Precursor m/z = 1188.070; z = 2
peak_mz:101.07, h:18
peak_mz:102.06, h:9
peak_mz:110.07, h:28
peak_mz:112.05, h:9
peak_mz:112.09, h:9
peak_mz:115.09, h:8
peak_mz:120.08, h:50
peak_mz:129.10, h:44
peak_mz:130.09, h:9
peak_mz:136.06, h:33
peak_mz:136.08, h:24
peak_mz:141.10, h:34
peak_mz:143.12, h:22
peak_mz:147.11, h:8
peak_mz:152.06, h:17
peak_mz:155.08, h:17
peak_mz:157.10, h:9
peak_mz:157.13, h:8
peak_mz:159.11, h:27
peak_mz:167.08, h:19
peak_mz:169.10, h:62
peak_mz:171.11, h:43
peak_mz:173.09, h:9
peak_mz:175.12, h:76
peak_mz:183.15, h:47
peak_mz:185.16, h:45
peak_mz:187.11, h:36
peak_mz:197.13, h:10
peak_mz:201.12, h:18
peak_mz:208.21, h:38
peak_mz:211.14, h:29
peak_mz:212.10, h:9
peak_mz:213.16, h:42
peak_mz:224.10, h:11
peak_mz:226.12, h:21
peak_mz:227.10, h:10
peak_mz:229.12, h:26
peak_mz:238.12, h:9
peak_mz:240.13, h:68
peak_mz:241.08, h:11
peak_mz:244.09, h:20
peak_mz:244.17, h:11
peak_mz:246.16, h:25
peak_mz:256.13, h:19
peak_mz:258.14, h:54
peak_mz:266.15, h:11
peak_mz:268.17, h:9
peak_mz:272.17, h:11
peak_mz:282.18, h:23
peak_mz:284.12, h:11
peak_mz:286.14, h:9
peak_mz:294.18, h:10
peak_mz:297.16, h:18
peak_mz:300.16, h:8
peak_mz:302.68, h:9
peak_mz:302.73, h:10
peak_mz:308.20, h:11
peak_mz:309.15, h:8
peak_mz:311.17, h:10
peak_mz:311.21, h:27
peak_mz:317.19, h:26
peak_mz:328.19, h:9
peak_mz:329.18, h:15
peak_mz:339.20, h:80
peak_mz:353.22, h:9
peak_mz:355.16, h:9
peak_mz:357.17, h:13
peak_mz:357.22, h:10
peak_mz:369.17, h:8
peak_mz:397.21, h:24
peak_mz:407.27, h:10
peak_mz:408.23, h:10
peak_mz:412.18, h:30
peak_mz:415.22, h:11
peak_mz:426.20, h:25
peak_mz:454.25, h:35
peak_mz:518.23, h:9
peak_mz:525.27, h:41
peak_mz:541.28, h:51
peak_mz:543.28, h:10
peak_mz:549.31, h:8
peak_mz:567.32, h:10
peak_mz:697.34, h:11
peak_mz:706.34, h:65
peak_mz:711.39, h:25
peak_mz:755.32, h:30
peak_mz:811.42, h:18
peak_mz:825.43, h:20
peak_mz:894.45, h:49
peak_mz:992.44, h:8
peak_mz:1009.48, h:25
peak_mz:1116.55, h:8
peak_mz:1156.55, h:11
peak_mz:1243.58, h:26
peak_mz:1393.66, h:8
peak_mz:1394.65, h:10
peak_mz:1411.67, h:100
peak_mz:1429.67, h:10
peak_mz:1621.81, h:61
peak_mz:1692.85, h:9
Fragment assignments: 175.12 = y1, 246.16 = y2, 317.19 = y3, 454.25 = y4, 541.28 = y5, 711.39 = y7, 825.43 = y8, 992.44 = y9, 755.32 = y14(2+), 171.11 = b2, 258.14 = b3, 357.22 = b4, 894.45 = y9-98, 1009.48 = y10-98, 1156.55 = y11-98, 1243.58 = y12-98, 1411.67 = y14-98, 706.34 = y14-98(2+), 1621.81 = y16-98, 1692.85 = y17-98, 240.13 = b3-18, 339.20 = b4-18, 567.32 = b6-18, 143.12 = a2, 141.10 = int. AP-28, 159.11 = int. SV-28, 169.10 = int. AP, 183.15 = int. PL-28, 185.16 = int. VL-28, 187.11 = int. SV, 201.12 = int. LS, 211.14 = int. PL, 213.16 = int. VL, 229.12 = int. LD, 238.12 = int. PAS-18, 256.13 = int. PAS, 282.18 = int. APL, 284.12 = int. DAP, 300.16 = int. LDA, 308.20 = int. PLP, 328.19 = int. VLD, 397.21 = int. LDAP, 415.22 = int. SVLD, 518.23 = int. PASFD, 110.07 = immonium H, 112.09 = immonium R-17, 120.08 = immonium F
Proposed sequence: GLSVLDAPLPASFDS(+79.97)NGISHAAR, probability 99%
Theoretical neutral mass: 2374.1318 Da | Explained intensity: 66% | Bonds covered: 12 of 22 | Measured neutral mass: 2374.125 Da | Order not fixed by the main ion series: G1-L2, L5-L9, P10-D14, G17-I18

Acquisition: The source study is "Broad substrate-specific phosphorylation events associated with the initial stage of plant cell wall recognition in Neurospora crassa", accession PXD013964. The specimen is from Neurospora crassa. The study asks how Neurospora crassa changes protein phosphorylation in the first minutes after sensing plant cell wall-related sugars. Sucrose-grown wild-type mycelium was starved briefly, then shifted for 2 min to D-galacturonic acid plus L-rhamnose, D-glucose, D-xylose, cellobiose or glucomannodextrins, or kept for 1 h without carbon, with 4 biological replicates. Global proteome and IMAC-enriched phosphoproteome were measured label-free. Conditions of this sample: strain: FGSC 2489; genotype: wild type; medium: Vogel's salts, pre-grown on 2% sucrose; treatment: D-glucose; dose: 2 mM; time: 2 minute; extract: IMAC phosphopeptide enrichment. The experiment used Q Exactive as its mass spectrometer.